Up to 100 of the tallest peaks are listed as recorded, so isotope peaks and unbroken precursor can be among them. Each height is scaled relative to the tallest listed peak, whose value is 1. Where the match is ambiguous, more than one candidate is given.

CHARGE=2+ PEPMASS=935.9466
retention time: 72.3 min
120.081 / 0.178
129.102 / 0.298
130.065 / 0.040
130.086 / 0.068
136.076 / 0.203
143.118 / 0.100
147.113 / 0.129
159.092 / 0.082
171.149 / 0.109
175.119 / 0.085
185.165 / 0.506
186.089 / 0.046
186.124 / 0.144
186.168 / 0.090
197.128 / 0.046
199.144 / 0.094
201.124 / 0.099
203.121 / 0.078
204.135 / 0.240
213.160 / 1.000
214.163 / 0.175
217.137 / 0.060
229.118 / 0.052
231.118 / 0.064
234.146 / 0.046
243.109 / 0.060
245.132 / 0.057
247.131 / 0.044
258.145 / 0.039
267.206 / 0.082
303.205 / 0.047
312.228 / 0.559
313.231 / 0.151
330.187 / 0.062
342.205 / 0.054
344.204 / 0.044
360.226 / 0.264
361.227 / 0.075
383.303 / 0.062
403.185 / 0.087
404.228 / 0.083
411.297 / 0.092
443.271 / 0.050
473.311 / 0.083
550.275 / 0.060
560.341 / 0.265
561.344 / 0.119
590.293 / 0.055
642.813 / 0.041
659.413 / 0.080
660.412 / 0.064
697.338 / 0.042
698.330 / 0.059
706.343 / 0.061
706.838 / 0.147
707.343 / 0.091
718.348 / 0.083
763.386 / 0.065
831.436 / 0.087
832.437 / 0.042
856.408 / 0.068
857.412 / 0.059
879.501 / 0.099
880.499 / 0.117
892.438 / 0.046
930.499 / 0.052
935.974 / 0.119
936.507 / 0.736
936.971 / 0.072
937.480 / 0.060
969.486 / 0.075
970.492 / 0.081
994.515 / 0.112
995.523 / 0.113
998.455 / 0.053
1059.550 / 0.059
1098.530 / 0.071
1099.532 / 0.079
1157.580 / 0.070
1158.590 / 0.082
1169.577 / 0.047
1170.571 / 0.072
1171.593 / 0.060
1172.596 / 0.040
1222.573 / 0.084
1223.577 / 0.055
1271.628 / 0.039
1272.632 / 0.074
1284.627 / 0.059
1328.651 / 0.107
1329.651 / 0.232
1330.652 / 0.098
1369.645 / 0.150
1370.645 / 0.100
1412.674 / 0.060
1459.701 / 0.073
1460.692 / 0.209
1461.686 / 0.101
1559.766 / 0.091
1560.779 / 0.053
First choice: SSIDVFM[Dioxidation]EVIQADAGTR 40%
Neutral mass: 1869.879 Da
Assigned peaks:
imm(F) 120.081
y12 1369.645
y12 isotope 1370.645
y8 831.436
b4 403.185
y1 175.119
y11 1222.573
y4 404.228
y7 718.348
y10 1059.550
y6 590.293
y11 isotope 1223.577
y9 930.499
y16^2+ 892.438
y8 isotope 832.437

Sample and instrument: Protease for the digest: trypsin. Measured on Orbitrap Exploris 480 (HCD).